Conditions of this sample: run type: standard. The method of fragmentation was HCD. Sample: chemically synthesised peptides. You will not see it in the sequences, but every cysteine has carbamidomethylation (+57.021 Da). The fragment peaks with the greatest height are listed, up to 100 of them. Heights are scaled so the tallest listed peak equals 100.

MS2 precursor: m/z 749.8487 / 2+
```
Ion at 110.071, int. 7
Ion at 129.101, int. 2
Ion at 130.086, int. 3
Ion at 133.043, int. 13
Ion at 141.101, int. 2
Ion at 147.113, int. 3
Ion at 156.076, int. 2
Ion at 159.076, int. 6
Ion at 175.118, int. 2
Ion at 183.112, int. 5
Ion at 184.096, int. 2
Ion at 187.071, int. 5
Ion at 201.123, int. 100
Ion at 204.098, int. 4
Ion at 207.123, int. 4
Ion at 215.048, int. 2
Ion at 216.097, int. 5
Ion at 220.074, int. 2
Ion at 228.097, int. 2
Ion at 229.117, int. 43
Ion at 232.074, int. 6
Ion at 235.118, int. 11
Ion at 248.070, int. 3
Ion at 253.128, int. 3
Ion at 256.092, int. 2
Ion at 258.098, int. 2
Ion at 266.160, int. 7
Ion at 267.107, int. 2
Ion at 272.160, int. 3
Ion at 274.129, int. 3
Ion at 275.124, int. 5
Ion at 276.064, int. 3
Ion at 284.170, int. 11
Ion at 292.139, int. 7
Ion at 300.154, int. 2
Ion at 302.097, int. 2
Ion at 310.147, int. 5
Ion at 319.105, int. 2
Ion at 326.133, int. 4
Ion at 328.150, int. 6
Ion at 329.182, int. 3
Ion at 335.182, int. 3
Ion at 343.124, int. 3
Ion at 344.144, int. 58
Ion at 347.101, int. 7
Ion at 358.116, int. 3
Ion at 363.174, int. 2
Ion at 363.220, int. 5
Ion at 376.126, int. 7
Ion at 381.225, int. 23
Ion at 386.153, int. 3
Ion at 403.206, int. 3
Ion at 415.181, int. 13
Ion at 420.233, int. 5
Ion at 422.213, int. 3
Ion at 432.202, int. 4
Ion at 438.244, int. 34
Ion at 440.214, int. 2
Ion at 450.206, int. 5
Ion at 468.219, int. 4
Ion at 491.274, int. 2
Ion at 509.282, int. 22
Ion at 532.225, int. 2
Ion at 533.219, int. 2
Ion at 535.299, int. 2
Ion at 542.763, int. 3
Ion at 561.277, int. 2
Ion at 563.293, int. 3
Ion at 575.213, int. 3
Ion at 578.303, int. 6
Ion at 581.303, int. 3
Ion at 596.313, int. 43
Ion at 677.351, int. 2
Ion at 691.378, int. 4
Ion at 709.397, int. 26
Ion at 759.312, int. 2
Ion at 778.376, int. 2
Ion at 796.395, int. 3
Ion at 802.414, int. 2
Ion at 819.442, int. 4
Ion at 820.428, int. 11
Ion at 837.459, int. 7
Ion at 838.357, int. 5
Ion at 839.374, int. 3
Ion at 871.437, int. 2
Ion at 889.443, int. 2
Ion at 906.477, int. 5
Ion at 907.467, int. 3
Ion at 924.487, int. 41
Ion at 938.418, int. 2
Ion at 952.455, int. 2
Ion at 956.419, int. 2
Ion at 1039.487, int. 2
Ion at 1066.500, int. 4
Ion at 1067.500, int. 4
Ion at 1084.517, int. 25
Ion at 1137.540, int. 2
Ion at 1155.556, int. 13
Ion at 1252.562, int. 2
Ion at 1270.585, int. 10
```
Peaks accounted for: y1 +K 147.113; y2 +H 284.170; y3 +P 381.225; y4 +G 438.244; y5 +A 509.282; y6 +S 596.313; y7 +L 709.397; y8 +Q 837.459; y9 +S 924.487; y10 +C 1084.517; y10²⁺ 542.763; y11 +A 1155.556; y12 +D 1270.585; b2 +DL 229.117; b3 +D 344.144; b4 +A 415.181; b5 +C 575.213; y1-H2O 129.101; y1-NH3 130.086; y2-H2O 266.160; y4-H2O 420.233; y6-H2O 578.303; y8-H2O 819.442; y8-NH3 820.428; y9-H2O 906.477; y9-NH3 907.467; y10-H2O 1066.500; y10-NH3 1067.500; y11-H2O 1137.540; y12-H2O 1252.562; b3-H2O 326.133; a2 201.123; SA internal 159.076; DA internal 187.071; PH-CO internal 207.123; SQ internal 216.097; CS-CO internal 220.074; AC internal 232.074; PH internal 235.118; CS internal 248.070; LSA internal 272.160; GPH internal 292.139; LDA internal 300.154; ACS internal 319.105; SQL internal 329.182; DAC internal 347.101; CSQ-H2O internal 358.116; AGPH internal 363.174; CSQ internal 376.126; immonium H 110.071; immonium C(cam) 133.043
Candidate: DLDACSQLSAGPHK (confidence 99%)
Chemical formula: C61H99N19O23S
Calculated mass: 1497.6882 Da
Mass error: -3.6 ppm
Matched intensity: 82%
Cleavages seen: 12 of 13
Neutral mass: 1497.683 Da
Order taken from the database: D1-L2